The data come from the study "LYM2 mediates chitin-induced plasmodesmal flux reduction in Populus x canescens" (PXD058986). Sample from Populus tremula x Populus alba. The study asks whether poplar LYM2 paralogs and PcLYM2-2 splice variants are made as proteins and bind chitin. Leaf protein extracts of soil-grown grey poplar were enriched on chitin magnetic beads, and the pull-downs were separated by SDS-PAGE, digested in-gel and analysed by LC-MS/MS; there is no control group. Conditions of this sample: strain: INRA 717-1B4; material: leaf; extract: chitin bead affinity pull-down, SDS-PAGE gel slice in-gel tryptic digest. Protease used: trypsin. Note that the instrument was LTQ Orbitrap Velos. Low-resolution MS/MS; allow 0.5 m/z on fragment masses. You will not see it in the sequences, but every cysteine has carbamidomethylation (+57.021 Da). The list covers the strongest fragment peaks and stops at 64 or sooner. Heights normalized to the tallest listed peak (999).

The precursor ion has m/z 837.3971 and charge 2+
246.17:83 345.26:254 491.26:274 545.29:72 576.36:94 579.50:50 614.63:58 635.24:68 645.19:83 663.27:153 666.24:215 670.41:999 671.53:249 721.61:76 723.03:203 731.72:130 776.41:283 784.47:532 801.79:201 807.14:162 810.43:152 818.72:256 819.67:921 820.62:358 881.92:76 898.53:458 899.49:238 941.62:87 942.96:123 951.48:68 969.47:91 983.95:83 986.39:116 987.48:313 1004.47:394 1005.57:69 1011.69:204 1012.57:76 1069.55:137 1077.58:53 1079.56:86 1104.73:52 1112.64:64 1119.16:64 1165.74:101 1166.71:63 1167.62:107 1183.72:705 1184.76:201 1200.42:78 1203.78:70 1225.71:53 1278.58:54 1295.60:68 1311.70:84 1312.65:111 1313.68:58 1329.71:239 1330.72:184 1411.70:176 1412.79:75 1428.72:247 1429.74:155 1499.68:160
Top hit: [+27.9949]-SNNFDGLNNPDIVAR
Reliability: probable, 85%
Calculated mass: 1672.7805 Da
Precursor mass error: -0.5 ppm
Explained intensity: 65%
Peak labels:
  670.41 y6
  1183.72 y11
  784.47 y7
  898.53 y8
  1004.47 b9
  987.48 b9-NH3
  776.41 b7
  491.26 b4
  345.26 y3
  671.53 y6 isotope
  1428.72 b13
  1329.71 b12
  899.49 y8 isotope
  666.24 y12++
  1011.69 y9
  723.03 y13++
  1184.76 y11 isotope
  1330.72 y12
  1411.70 b13-NH3
  1499.68 b14
  1429.74 b13 isotope
  663.27 b6
  986.39 b9-H2O
  1312.65 b12-NH3
  1165.74 y11-H2O
  1311.70 b12-H2O
  246.17 y2
  645.19 b6-H2O
  1012.57 y9 isotope
  1412.79 b13-NH3 isotope
  1005.57 b9 isotope
  635.24 a6